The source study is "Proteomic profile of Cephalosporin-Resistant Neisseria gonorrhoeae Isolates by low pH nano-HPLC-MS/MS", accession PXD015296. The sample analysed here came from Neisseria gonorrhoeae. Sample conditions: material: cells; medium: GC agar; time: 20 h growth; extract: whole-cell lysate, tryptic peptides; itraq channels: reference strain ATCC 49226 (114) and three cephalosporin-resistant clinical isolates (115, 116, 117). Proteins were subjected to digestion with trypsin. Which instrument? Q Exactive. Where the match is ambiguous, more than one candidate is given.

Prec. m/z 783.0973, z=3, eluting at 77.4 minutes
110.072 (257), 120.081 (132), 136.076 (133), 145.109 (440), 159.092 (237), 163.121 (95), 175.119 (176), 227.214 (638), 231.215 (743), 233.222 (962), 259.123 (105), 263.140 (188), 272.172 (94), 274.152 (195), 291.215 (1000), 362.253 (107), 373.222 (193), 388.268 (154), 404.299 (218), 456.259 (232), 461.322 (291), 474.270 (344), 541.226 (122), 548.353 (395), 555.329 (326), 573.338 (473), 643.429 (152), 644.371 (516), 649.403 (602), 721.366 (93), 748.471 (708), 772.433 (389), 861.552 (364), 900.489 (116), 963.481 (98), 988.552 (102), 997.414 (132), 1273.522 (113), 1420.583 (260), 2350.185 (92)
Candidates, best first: {"(+144.10)-EVTVAQQQGTNWIVTSGLK(+144.10)": "confident"}
Elemental formula: C98[13C]6H171N27[15N]2O32; Intensity explained: 59%; Bond coverage: 14 of 18; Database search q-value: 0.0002; Order not fixed by the main ion series: Q8-W12
What each peak is:
  291.215 y1
  748.471 y6
  649.403 y5
  644.371 b5
  573.338 b4
  145.109 intact tag
  548.353 y4
  772.433 b6
  861.552 y7
  474.270 b3
  555.329 b4-H2O
  461.322 y3
  159.092 Imm-W
  456.259 b3-H2O
  404.299 y2
  274.152 b1
  373.222 b2
  900.489 b7